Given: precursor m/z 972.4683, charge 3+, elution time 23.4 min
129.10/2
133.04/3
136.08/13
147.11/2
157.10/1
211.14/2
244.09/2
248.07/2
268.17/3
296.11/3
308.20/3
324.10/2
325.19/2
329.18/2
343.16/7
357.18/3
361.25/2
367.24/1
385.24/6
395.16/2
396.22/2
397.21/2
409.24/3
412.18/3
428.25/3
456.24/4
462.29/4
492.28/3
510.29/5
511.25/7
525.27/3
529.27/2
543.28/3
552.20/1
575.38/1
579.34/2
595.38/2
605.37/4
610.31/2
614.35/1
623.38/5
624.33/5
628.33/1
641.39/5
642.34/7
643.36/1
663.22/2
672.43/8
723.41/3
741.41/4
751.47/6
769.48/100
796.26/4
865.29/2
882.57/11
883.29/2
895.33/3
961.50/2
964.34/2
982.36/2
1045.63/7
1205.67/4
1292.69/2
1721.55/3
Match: VGADISVVGYDDTEDSSC[Carbamidomethyl]YIPPLTTIK
Assignment confidence: 99%
Modified residues: carbamidomethylation on C18
Molecular formula: C127H199N29O47S
Calculated mass: 2914.3794 Da
Matched intensity: 79%
Cleavages seen: 17 of 26
Measured neutral mass: 2914.383 Da
Order taken from the database: V1-G2, A3-D4, G9-Y10, D11-S16, T25-I26
Explained peaks:
y1	147.11
y3	361.25
y4	462.29
y5	575.38
y6	672.43
y7	769.48
y7(2+)	385.24
y8	882.57
y9	1045.63
y10	1205.67
y11	1292.69
b2	157.10
b4	343.16
b5	456.24
b6	543.28
b7	642.34
b8	741.41
b10	961.50
y7-H2O	751.47
b6-H2O	525.27
b7-H2O	624.33
b8-H2O	723.41
a2	129.10
a5	428.25
a7	614.35
int. IP	211.14
int. GAD	244.09
int. SC[Carbamidomethyl]	248.07
int. C[Carbamidomethyl]Y-CO	296.11
int. IPP	308.20
int. C[Carbamidomethyl]Y	324.10
int. GADI	357.18
int. PPLT	409.24
int. PPLTT	510.29
int. PPLTTI	623.38
Imm-C(cam)	133.04
Imm-Y	136.08

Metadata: The sample material stems from Escherichia coli. Experimental condition: strain: JW0336 (Keio collection, lacI deletion); material: affinity-purified Pdu microcompartments; treatment: L-arabinose induction; dose: 0.4% L-arabinose; time: 1 h induction; medium: M9 minimal medium with 0.2% glucose; extract: SDS-PAGE gel band tryptic digest; method: nanoLC C18, solariX XR FT-ICR, HCD MS/MS. Protein digestion was performed with trypsin. The technique used to fragment the peptides was HCD.